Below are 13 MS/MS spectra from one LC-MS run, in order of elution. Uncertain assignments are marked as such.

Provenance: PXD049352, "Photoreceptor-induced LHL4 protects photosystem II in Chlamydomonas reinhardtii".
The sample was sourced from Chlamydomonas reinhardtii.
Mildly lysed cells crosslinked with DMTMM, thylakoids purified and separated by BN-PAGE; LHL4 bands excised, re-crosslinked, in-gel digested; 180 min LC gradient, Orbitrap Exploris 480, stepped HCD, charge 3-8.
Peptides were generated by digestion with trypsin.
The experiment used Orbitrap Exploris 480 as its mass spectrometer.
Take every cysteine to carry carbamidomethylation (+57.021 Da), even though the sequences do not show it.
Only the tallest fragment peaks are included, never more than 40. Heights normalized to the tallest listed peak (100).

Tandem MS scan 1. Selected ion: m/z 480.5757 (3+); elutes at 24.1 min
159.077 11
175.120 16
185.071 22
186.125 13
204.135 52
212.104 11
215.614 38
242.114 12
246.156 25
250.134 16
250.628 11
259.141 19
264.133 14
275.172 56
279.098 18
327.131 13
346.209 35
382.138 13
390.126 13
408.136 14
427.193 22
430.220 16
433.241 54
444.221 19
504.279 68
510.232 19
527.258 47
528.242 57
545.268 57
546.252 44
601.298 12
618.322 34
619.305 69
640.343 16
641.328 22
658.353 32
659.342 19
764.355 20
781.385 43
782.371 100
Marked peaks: [(204.135, "y2 +GK"), (275.172, "y3 +A"), (346.209, "y4 +A"), (433.241, "y5 +S"), (504.279, "y6 +A"), (619.305, "y7 +N(+0.98)"), (782.371, "y8 +Y"), (444.221, "b4"), (545.268, "b5 +T"), (658.353, "b6 +I"), (186.125, "y2-H2O"), (601.298, "y7-H2O"), (764.355, "y8-H2O"), (427.193, "b4-NH3"), (527.258, "b5-H2O"), (528.242, "b5-NH3"), (264.133, "b5-H2O 2+"), (640.343, "b6-H2O"), (641.328, "b6-NH3"), (159.077, "int AS"), (279.098, "int YN(+0.98)")]
Best hit: KSNNTIYN(+0.98)ASAAGK
Estimated probability: 0.98
Modified residues: deamidation on N8; Molecular formula: C60H98N18O23; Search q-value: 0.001; Protein match: Cytochrome f (petA, P23577); Residues: 196-209; Order not fixed by the main ion series: K1-N4, G13-K14

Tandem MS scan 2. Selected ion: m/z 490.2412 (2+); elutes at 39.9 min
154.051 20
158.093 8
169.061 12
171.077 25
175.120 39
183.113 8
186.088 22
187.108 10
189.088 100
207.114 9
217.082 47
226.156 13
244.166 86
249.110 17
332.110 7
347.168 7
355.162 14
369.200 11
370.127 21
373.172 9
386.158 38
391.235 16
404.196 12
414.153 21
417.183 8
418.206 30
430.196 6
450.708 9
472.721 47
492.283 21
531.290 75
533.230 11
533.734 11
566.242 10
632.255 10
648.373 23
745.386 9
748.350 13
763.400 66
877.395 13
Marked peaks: [(244.166, "y2 +PK"), (391.235, "y3 +F"), (492.283, "y4 +T"), (648.373, "y6 +GV"), (763.400, "y7 +N(+0.98)"), (217.082, "b2 +SE"), (332.110, "b3 +N(+0.98)"), (226.156, "y2-H2O"), (745.386, "y7-H2O"), (189.088, "a2"), (373.172, "int N(+0.98)GVT")]
Best hit: SEN(+0.98)GVTFPK
Estimated probability: 0.99
Modified residues: deamidation on N3; Molecular formula: C43H66N10O16; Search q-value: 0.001; Protein match: Cytochrome b6-f complex subunit petO, chloroplastic (PETO, Q9LLC6); Residues: 164-172; Order not fixed by the main ion series: S1-E2, G4-V5, P8-K9

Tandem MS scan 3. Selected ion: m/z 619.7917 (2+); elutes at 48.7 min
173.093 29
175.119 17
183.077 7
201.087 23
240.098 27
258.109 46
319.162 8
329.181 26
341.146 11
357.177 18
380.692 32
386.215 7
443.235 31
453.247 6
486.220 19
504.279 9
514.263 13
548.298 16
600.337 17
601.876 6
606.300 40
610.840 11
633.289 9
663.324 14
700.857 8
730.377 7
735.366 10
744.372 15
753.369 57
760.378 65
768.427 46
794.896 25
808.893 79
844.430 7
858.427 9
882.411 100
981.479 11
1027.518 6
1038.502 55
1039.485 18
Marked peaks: [(175.119, "y1 +R"), (386.215, "y3 +PN"), (443.235, "y4 +G"), (606.300, "y5 +Y"), (753.369, "y6 +F"), (882.411, "y7 +E"), (981.479, "y8 +V"), (1038.502, "y9 +G"), (201.087, "b2 +(+26.02)-SS"), (258.109, "b3 +G"), (357.177, "b4 +V"), (486.220, "b5 +E"), (633.289, "b6 +F"), (183.077, "b2-H2O"), (240.098, "b3-H2O"), (173.093, "a2"), (329.181, "a4")]
Best hit: (+26.02)-SSGVEFYGPNR
Estimated probability: 0.90
Modified residues: an acetaldehyde adduct on the N-terminus; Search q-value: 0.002; Order not fixed by the main ion series: S1-S2, P9-N10

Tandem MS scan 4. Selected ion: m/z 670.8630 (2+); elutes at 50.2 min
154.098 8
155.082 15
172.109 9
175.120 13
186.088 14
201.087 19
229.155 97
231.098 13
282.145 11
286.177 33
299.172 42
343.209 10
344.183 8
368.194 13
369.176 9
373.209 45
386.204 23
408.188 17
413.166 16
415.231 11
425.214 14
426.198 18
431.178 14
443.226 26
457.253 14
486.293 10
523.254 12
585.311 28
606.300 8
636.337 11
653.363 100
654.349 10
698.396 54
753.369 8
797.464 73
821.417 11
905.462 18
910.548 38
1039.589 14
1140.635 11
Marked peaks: [(175.120, "y1 +R"), (343.209, "y3 +PA"), (457.253, "y4 +N"), (585.311, "y5 +Q"), (698.396, "y6 +L"), (797.464, "y7 +V"), (910.548, "y8 +I"), (1039.589, "y9 +E"), (1140.635, "y10 +T"), (201.087, "b2 +AE"), (431.178, "b4 +TE"), (413.166, "b4-H2O"), (344.183, "int TEI")]
Best hit: AETEIVLQNPAR
Estimated probability: 0.99
Modified residues: none; Molecular formula: C57H97N17O20; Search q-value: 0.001; Protein match: Cytochrome f (petA, P23577); Residues: 271-282; Order not fixed by the main ion series: A1-E2, P10-A11

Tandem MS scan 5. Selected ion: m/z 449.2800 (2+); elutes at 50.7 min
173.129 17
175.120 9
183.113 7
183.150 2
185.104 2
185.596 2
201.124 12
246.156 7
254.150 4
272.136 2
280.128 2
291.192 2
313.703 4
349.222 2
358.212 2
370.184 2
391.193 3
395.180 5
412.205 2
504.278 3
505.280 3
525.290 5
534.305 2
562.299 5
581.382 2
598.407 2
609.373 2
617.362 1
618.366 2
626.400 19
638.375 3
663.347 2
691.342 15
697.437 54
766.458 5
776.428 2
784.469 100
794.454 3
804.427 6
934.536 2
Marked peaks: [(175.120, "y1 +R"), (626.400, "y5"), (313.703, "y5 2+"), (697.437, "y6 +A"), (349.222, "y6 2+"), (784.469, "y7 +S"), (201.124, "b2 +IS"), (609.373, "y5-NH3"), (766.458, "y7-H2O"), (183.113, "b2-H2O"), (254.150, "b3-H2O"), (173.129, "a2")]
Best hit: ISAE(-18.01)VLKR
Estimated probability: 0.85
Modified residues: dehydration on E4; Molecular formula: C40H72N12O11; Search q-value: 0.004; Protein match: ATP synthase subunit b', chloroplastic (ATPF2, A8J785); Residues: 194-201; Order not fixed by the main ion series: E4-K7

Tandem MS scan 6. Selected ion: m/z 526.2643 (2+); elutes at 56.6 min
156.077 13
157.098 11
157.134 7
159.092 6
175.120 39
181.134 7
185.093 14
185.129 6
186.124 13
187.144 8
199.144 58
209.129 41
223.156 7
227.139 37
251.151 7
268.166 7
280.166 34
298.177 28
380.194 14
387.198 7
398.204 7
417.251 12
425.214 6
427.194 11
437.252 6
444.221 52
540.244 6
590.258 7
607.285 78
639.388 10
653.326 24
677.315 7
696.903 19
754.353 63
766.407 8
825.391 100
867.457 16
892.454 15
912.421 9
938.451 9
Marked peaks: [(175.120, "y1 +R"), (387.198, "y3 +PD"), (444.221, "y4 +G"), (607.285, "y5 +Y"), (754.353, "y6 +F"), (825.391, "y7 +A"), (912.421, "y8 +S"), (227.139, "b2 +(+26.02)-LS"), (298.177, "b3 +A"), (427.194, "y4-NH3"), (590.258, "y5-NH3"), (209.129, "b2-H2O"), (280.166, "b3-H2O"), (199.144, "a2")]
Best hit: (+26.02)-LSAFYGPDR
Estimated probability: 0.90
Modified residues: an acetaldehyde adduct on the N-terminus; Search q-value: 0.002; Protein match: Chlorophyll a-b binding protein, chloroplastic (Lhcb3, Q9ZSJ4); Residues: 49-57; Order not fixed by the main ion series: P7-D8

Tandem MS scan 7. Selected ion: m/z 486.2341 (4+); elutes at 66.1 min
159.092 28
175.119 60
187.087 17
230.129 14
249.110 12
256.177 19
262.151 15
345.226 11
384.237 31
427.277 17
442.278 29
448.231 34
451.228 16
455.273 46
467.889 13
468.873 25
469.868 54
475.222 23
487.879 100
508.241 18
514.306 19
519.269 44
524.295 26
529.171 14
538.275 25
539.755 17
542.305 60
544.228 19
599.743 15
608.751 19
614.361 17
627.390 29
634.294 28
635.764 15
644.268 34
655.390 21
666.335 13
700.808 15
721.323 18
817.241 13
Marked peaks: [(175.119, "y1 +R"), (262.151, "y2 +S"), (448.231, "y3 +W"), (519.269, "y4 +A"), (634.294, "y5 +D"), (721.323, "y6 +S"), (608.751, "y11 2+"), (644.268, "y12 2+ +A"), (700.808, "y13 2+ +L"), (256.177, "b2 +RV"), (384.237, "b3 +Q"), (455.273, "b4 +A"), (542.305, "b5 +S"), (655.390, "b6 +L"), (599.743, "y11-H2O 2+"), (524.295, "b5-H2O"), (427.277, "a4"), (159.092, "immonium W")]
Best hit: RVQASLAEGASLSDAWSR + a calcium ion in place of two protons (+37.947 Da) (site open)
Estimated probability: 0.90
Protein match: Photosystem II CP47 reaction center protein (psbB, P37255); Residues: 287-304

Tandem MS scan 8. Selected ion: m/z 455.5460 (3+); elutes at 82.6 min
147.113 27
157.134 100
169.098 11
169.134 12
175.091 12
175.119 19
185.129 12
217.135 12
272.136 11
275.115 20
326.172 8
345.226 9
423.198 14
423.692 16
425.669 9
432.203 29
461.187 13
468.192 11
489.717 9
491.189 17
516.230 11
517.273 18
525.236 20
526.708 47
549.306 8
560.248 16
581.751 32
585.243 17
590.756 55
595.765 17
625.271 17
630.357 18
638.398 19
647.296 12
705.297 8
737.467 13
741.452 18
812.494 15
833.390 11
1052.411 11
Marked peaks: [(147.113, "y1 +K"), (549.306, "y5"), (489.717, "y8 2+ +D(+37.95)LY"), (525.236, "y9 2+ +A"), (590.756, "y10 2+ +M"), (647.296, "y11 2+ +I"), (185.129, "b2 +AI"), (516.230, "y9-H2O 2+"), (581.751, "y10-H2O 2+"), (157.134, "a2")]
Best hit: AIMADLYPSFAK and a calcium ion in place of two protons (+37.947 Da), position not fixed by the fragments
Estimated probability: 0.90
Protein match: Photosystem I P700 chlorophyll a apoprotein A1 (psaA, P12154); Residues: 248-259

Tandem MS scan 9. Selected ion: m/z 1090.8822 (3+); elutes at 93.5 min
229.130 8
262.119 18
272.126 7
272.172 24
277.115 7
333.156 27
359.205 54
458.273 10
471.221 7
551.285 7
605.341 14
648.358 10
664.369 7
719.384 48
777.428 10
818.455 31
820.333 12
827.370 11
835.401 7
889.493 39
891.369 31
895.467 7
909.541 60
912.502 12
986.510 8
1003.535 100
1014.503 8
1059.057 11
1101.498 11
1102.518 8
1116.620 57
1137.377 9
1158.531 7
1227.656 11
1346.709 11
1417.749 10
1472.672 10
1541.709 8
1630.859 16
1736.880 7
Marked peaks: [(272.172, "y2 +PR"), (359.205, "y3 +S"), (458.273, "y4 +V"), (605.341, "y5 +F"), (719.384, "y6 +N"), (818.455, "y7 +V"), (889.493, "y8 +A"), (1003.535, "y9 +N"), (1116.620, "y10 +I"), (1346.709, "y12 +TE"), (1417.749, "y13 +A"), (1630.859, "y16 +GGV"), (272.126, "b3 +AAE"), (820.333, "b7"), (891.369, "b8 +A"), (1101.498, "b10 +PL"), (1158.531, "b11 +G"), (1541.709, "b15"), (986.510, "y9-NH3"), (1227.656, "y11-H2O"), (827.370, "b8-CH4SO"), (262.119, "int NF")]
Best hit: AAEYM(+15.99)THAPLGSLNS(-18.01)VGGVATEINAVNFVSPR
Estimated probability: 0.65
Could also be: AAEYM(+15.99)THAPLGS(-18.01)LNSVGGVATEINAVNFVSPR [0.20]
Protein match: Photosystem II CP43 reaction center protein (psbC, P10898); Residues: 380-411

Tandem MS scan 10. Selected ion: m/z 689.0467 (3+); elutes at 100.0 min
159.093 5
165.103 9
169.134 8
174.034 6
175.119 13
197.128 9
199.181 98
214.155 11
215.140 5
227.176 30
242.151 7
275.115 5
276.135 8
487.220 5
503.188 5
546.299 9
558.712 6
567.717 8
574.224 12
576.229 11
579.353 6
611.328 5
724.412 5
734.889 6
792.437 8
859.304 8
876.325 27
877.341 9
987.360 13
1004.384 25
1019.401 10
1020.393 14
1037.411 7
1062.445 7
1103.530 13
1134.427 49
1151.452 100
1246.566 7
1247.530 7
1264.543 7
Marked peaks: [(611.328, "y6"), (724.412, "y7 +I"), (734.889, "y13 2+"), (242.151, "b2 +QI"), (579.353, "b5-H2O"), (214.155, "a2"), (159.093, "immonium W")]
Best hit: QILIEPVFAQW(+15.99)IQAAHGK
Estimated probability: 0.30
Could also be: QILIEP(+15.99)VFAQWIQAAHGK [0.05]

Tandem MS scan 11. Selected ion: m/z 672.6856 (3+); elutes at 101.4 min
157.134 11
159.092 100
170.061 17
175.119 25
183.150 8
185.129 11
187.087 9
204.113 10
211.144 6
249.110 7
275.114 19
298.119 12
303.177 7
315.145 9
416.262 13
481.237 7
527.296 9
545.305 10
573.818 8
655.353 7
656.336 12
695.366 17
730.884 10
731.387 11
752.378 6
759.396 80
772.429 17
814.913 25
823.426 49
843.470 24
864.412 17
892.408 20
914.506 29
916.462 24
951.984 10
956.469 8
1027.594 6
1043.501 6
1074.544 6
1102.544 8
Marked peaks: no ion series assigned
Best hit: no reliable match

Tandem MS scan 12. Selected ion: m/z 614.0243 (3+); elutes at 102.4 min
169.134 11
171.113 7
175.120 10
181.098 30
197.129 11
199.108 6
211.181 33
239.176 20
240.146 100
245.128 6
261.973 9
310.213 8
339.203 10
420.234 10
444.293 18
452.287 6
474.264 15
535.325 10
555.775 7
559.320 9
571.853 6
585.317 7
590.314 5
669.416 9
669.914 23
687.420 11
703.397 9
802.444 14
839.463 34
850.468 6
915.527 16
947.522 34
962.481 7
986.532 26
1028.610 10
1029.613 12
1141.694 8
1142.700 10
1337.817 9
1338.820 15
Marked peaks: [(590.314, "y5"), (703.397, "y6 +I"), (850.468, "y7 +F"), (947.522, "y8 +P"), (474.264, "y8 2+"), (339.203, "b4")]
Best hit: AAVPAGLITVPFIESINK
Estimated probability: 0.90
Modified residues: none; Molecular formula: C86H142N20O24; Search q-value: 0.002; Protein match: Cytochrome b6-f complex subunit 4 (petD, P23230); Residues: 102-119; Order not fixed by the main ion series: A1-P4, A5-V10, E14-K18

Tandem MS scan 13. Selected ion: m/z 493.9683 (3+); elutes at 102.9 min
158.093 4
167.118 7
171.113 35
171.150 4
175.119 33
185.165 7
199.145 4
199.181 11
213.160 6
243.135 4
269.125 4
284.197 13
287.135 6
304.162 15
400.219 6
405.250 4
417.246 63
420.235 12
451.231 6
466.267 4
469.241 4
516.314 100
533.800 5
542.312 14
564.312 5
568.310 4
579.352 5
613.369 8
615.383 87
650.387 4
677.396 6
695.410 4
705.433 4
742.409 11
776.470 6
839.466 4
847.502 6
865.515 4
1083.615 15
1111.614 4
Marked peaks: [(175.119, "y1 +R"), (304.162, "y2 +E"), (417.246, "y3 +L"), (516.314, "y4 +V"), (615.383, "y5 +V"), (1083.615, "y10"), (542.312, "y10 2+"), (171.113, "b2 +AV"), (284.197, "b3 +L"), (579.352, "b6 +LE(-18.01)A"), (650.387, "b7 +A"), (865.515, "b9 +SK"), (158.093, "y1-NH3"), (287.135, "y2-NH3"), (400.219, "y3-NH3"), (533.800, "y10-NH3 2+"), (847.502, "b9-H2O"), (171.150, "int VV-CO"), (185.165, "int VL-CO"), (199.145, "int VV"), (213.160, "int VL"), (243.135, "int LE")]
Best hit: AVLLE(-18.01)AASKVVLER
Estimated probability: 0.70
Could also be: AVLLEAAS(-18.01)KVVLER [0.10]